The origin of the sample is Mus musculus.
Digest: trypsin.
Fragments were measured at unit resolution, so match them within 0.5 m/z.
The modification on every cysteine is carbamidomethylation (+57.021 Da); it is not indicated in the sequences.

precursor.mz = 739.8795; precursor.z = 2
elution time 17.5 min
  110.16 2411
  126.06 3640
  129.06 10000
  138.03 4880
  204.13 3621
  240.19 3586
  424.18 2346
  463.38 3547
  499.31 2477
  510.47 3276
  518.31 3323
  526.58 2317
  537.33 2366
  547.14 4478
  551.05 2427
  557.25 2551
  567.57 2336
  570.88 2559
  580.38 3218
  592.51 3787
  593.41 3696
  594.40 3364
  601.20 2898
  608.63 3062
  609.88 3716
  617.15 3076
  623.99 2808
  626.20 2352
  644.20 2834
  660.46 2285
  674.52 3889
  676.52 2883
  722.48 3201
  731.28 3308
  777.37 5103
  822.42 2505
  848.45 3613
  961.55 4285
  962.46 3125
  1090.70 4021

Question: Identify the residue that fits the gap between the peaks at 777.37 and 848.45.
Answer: The spacing comes out at 71.08. That corresponds to alanine (A), residue mass 71.04.

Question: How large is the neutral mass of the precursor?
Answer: 1477.744 Da, found by subtracting 1.00728 from the m/z and multiplying the difference by 2.

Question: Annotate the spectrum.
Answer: 204.13 (y2) | 463.38 (y5) | 592.51 (y6) | 777.37 (y8) | 848.45 (y9) | 961.55 (y10) | 1090.70 (y11) | 609.88 (y12^2) | 674.52 (y13^2) | 518.31 (b4) | 129.06 (y1-H2O) | 731.28 (precursor-H2O^2) | 962.46 (y10 13C)

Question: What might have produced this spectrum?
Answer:
1) MEKELAGKESTAGK 99%

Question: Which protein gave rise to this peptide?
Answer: Junctional sarcoplasmic reticulum protein 1 (Jsrp1, Q3MI48), residues 70 to 83.